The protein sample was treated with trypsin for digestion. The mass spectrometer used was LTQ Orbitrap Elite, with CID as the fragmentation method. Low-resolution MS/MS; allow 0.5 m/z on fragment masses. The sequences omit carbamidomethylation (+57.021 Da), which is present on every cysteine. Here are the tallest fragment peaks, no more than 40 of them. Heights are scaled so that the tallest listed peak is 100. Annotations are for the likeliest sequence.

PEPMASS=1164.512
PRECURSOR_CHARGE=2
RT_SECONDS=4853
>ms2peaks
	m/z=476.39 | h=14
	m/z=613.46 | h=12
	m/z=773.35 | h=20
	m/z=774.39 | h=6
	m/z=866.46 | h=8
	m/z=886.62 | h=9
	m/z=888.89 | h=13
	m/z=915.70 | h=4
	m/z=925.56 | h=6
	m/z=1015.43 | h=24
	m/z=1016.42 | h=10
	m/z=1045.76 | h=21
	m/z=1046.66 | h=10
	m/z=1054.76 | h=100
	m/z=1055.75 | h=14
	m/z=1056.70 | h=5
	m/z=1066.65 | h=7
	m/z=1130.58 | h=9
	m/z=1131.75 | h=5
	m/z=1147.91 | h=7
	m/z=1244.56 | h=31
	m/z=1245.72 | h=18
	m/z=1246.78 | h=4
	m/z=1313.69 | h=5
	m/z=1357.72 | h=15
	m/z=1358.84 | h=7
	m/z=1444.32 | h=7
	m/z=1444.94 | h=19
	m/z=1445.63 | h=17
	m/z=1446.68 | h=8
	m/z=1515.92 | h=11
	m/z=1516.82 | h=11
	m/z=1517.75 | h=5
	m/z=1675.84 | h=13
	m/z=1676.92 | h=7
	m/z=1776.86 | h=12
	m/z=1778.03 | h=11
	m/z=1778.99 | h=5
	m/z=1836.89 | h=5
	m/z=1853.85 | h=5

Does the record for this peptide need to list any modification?
No, none to report.

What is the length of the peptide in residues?
Its length is 20 residues.

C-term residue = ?
That is arginine (R).

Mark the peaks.
y4 (476.39), y5 (613.46), y6 (773.35), y7 (886.62), y8 (1015.43), y9 (1130.58), y10 (1244.56), y11 (1357.72), y12 (1444.94), y13 (1515.92), y14 (1675.84), y15 (1776.86), y15++ (888.89), y18++ (1054.76), b12 (1313.69), y16-H2O++ (915.70), y18-H2O++ (1045.76), b8-H2O (866.46), b10-H2O (1066.65), y6 M+1 (774.39), y8 M+1 (1016.42), y9 M+1 (1131.75), y10 M+1 (1245.72), y11 M+1 (1358.84), y13 M+1 (1516.82), y14 M+1 (1676.92), y15 M+1 (1778.03)

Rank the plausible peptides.
GYPYATCASINDEICHGFPR, probability 99%

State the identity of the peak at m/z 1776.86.
Peak m/z 1776.86 -> y15: the last 15 residues (TCASINDEICHGFPR), charge 1+.

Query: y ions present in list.
y4, y5, y6, y7, y8, y9, y10, y11, y12, y13, y14, y15 and y18.

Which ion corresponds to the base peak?
What appears at m/z 1054.76 is y18++, namely the last 18 residues (PYATCASINDEICHGFPR), charge 2+.